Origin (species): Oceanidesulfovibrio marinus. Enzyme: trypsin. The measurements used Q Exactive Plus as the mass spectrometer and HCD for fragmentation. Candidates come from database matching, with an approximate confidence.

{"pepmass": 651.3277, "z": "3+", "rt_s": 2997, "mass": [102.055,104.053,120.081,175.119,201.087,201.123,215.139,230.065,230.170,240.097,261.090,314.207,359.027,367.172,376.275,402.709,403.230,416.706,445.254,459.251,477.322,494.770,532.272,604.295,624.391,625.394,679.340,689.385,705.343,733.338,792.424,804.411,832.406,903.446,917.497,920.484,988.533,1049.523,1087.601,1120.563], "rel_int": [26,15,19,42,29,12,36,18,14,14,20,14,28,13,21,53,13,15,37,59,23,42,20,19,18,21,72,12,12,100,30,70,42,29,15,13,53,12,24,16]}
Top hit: (+229.16)-MENEVAEQIFELDR
Confidence: 99%
Calculated mass: 1950.9560 Da | Mass error: +2.7 ppm | Intensity explained: 49% | Bond coverage: 10 of 13 | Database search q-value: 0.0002 | Source protein: succinate dehydrogenase (DQK91_21635, A0A6P1ZE78) | Neutral mass: 1950.961 Da | Order not shown by the fragments: M1-N3, L12-D13
Peak labels:
* 175.119 = y_1
* 403.230 = y_3
* 532.272 = y_4
* 679.340 = y_5
* 792.424 = y_6
* 920.484 = y_7
* 1049.523 = y_8
* 1120.563 = y_9
* 604.295 = b_3
* 733.338 = b_4
* 832.406 = b_5
* 903.446 = b_6
* 705.343 = a_4
* 804.411 = a_5
* 102.055 = Imm-E
* 104.053 = Imm-M
* 120.081 = Imm-F
* 230.170 = tag ion